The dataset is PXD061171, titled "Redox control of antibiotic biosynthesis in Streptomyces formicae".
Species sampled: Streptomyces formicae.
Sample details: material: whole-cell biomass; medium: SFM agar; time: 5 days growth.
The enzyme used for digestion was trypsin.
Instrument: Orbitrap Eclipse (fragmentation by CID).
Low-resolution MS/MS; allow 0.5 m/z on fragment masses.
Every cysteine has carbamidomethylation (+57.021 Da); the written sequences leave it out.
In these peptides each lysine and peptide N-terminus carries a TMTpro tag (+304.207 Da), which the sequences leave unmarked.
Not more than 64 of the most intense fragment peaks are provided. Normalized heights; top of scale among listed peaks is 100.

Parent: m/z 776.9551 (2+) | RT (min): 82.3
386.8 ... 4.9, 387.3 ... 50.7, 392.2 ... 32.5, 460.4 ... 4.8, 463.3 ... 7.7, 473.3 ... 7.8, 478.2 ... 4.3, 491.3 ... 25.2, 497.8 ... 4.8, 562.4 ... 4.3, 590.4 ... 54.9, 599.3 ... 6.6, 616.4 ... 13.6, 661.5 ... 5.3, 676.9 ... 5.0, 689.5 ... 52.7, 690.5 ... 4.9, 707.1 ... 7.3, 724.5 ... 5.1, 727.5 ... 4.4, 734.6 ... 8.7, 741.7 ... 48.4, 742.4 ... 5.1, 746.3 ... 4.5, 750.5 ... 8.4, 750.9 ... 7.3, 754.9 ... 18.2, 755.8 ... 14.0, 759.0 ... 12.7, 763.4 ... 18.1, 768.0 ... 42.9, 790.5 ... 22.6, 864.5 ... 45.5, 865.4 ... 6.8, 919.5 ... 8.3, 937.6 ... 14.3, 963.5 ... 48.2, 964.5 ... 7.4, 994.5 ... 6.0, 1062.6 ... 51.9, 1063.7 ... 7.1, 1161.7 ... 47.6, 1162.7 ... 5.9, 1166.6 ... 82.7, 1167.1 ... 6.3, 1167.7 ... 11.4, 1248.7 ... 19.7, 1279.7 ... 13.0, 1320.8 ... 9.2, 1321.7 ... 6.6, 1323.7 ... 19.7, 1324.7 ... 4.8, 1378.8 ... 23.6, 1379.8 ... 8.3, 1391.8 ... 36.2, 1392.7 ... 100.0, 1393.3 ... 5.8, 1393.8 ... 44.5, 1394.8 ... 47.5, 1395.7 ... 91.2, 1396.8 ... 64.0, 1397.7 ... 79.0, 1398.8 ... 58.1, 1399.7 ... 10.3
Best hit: SVVVTFGGDLVR
How sure: 99%
PTMs: only the fixed ones
Formula: C64[13C]7H118N16[15N]2O20
Monoisotopic mass: 1551.8945 Da
Intensity explained: 48%
Taxon: Streptomyces formicae
Fragment ions:
y3	387.3
y6	616.4
y7	763.4
y8	864.5
y9	963.5
y10	1062.6
y11	1161.7
b1	392.2
b2	491.3
b3	590.4
b4	689.5
b5	790.5
b6	937.6
b7	994.5
b9	1166.6
b10	1279.7
b11	1378.8
y6-NH3	599.3
b2-H2O	473.3
b6-H2O	919.5
a2	463.3
a3	562.4
a4	661.5
precursor-H2O++	768.0
b4 iso1	690.5
y8 iso1	865.4
y9 iso1	964.5
y10 iso1	1063.7
y11 iso1	1162.7
b11 iso1	1379.8